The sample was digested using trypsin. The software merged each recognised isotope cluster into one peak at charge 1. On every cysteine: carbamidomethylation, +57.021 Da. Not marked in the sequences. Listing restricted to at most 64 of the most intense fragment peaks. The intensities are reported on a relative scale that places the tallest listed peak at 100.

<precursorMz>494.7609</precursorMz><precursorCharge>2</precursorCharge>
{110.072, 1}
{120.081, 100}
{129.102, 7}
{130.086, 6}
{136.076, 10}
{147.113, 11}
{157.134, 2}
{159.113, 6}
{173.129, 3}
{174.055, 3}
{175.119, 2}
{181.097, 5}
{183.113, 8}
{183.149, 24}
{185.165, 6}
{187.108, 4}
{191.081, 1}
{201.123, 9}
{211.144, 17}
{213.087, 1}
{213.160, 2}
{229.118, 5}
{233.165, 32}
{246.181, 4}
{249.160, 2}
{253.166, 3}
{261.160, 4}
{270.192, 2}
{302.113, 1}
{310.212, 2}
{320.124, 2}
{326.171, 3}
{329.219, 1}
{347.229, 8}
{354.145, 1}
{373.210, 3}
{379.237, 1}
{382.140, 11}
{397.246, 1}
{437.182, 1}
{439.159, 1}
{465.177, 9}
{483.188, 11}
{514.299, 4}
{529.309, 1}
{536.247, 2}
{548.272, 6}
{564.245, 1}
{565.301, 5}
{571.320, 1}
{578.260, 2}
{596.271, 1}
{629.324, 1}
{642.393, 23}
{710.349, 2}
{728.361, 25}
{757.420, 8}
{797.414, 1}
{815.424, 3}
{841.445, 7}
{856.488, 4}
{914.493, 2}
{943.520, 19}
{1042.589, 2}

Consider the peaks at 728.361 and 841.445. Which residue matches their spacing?
Observed 113.084, residue mass 113.084, matched to leucine or isoleucine (L/I).

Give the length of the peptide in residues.
The peptide is 7 residues long.

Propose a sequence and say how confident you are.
{"FLYW(+31.99)TVK": "very likely"}

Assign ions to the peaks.
120.081 (imm(F)), 129.102 (y1-18), 130.086 (y1-17), 136.076 (imm(Y)), 147.113 (y1), 173.129 (internal-TV-28), 183.113 (internal-TV-18), 201.123 (internal-TV), 233.165 (a2), 246.181 (y2), 261.160 (b2), 302.113 (internal-W(+31.99)T-18), 320.124 (internal-W(+31.99)T), 329.219 (y3-18), 347.229 (y3), 354.145 (internal-YW(+31.99)-28), 382.140 (internal-YW(+31.99)), 465.177 (internal-YW(+31.99)T-18), 483.188 (internal-YW(+31.99)T), 548.272 (y4-17), 565.301 (y4), 596.271 (internal-LYW(+31.99)T), 710.349 (y5-18), 728.361 (y5), 841.445 (y6)

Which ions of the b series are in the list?
b2.

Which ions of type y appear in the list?
y1, y2, y3, y4, y5 and y6.

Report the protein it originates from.
Fumarylacetoacetase (LOC118272026, A0A9R0EUA2, Spodoptera frugiperda), residues 323 to 329 (not unique: other genes encoding it, 1).

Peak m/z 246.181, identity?
For m/z 246.181, the assignment is y2: the last 2 residues (VK), charge 1+.